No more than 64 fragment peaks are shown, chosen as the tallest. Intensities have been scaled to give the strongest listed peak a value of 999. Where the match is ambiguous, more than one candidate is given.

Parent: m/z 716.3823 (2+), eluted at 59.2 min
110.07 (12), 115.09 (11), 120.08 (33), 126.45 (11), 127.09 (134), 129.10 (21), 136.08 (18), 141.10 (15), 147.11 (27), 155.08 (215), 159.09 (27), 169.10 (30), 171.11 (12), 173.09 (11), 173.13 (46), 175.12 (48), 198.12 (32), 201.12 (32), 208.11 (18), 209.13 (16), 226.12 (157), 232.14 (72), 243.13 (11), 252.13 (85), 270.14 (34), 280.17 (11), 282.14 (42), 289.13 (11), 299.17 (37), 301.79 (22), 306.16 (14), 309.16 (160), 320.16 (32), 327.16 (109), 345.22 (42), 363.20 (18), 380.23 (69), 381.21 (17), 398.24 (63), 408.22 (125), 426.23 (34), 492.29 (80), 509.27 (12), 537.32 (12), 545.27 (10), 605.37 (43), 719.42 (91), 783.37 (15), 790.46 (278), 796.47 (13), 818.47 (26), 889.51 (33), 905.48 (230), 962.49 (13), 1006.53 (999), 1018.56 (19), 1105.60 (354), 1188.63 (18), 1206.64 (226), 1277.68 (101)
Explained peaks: [(175.12, "y1"), (232.14, "y2"), (345.22, "y3"), (492.29, "y4"), (605.37, "y5"), (719.42, "y6"), (790.46, "y7"), (905.48, "y8"), (1006.53, "y9"), (1105.60, "y10"), (1206.64, "y11"), (1277.68, "y12"), (155.08, "b2"), (226.12, "b3"), (327.16, "b4"), (426.23, "b5"), (1188.63, "y11-H2O"), (208.11, "b3-H2O"), (309.16, "b4-H2O"), (408.22, "b5-H2O"), (509.27, "b6-H2O"), (127.09, "a2"), (198.12, "a3"), (299.17, "a4"), (398.24, "a5"), (141.10, "internal-PA-CO"), (169.10, "internal-PA"), (171.11, "internal-LG"), (173.09, "internal-AT"), (173.13, "internal-TV-CO"), (201.12, "internal-TV"), (252.13, "internal-PAT-H2O"), (270.14, "internal-PAT"), (120.08, "imm(F)")]
Ranked matches:
- GPATVTDANLFLGR	almost certain
Elemental formula: C63H102N18O20
Precursor error: -1.2 ppm
Share of listed intensity explained: 88%
Bond coverage: 12 of 13
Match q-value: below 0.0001
Protein: 5-oxoprolinase (SMACR_03136, A0A8S8ZXX1)
Organism: Sordaria macrospora
Peptide ends: one end was not made by the enzyme

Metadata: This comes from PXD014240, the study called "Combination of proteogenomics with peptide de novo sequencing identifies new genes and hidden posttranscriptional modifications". Sample from Sordaria macrospora. Sample details: strain: R19027 (wild type); genotype: wild type; genome: PRJNA391581; material: mycelium; time: 7 days; medium: BMM liquid medium; method: trypsin digestion, pH 8. Digestion was done with trypsin.